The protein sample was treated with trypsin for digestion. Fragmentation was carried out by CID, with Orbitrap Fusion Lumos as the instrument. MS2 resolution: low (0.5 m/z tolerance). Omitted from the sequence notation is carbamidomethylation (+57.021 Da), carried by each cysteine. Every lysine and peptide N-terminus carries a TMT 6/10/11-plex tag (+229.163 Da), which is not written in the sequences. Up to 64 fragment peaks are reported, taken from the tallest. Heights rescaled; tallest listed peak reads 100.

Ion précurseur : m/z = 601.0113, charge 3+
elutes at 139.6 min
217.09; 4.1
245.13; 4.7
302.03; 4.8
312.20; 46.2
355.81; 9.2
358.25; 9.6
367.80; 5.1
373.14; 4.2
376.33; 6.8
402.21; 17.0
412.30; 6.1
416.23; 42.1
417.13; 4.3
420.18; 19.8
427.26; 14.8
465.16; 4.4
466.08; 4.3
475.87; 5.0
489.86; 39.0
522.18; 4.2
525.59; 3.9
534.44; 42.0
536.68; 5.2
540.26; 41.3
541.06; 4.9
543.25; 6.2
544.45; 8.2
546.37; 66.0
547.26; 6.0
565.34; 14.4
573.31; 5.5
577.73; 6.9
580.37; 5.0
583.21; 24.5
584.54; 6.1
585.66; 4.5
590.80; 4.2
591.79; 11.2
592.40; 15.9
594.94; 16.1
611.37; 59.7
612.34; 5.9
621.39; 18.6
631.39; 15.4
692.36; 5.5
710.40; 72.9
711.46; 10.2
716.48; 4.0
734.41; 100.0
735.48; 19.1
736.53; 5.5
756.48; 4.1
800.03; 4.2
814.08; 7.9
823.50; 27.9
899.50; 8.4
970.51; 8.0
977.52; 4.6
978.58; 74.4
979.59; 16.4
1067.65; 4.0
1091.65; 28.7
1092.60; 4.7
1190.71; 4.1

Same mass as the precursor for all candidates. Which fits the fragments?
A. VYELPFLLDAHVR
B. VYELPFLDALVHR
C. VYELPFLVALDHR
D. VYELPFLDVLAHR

The answer is C.

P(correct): 99%
Peak annotations: 312.20 is y2 | 427.26 is y3 | 540.26 is y4 | 611.37 is y5 | 710.40 is y6 | 355.81 is y6++ | 823.50 is y7 | 412.30 is y7++ | 970.51 is y8 | 1067.65 is y9 | 534.44 is y9++ | 590.80 is y10++ | 621.39 is b3 | 734.41 is b4 | 416.23 is b5++ | 978.58 is b6 | 489.86 is b6++ | 1091.65 is b7 | 546.37 is b7++ | 1190.71 is b8 | 631.39 is b9++ | 814.08 is b12++ | 692.36 is y6-H2O | 716.48 is b4-H2O | 594.94 is p-H2O+++ | 541.06 is y4 M+1 | 612.34 is y5 M+1 | 711.46 is y6 M+1 | 735.48 is b4 M+1 | 979.59 is b6 M+1 | 1092.60 is b7 M+1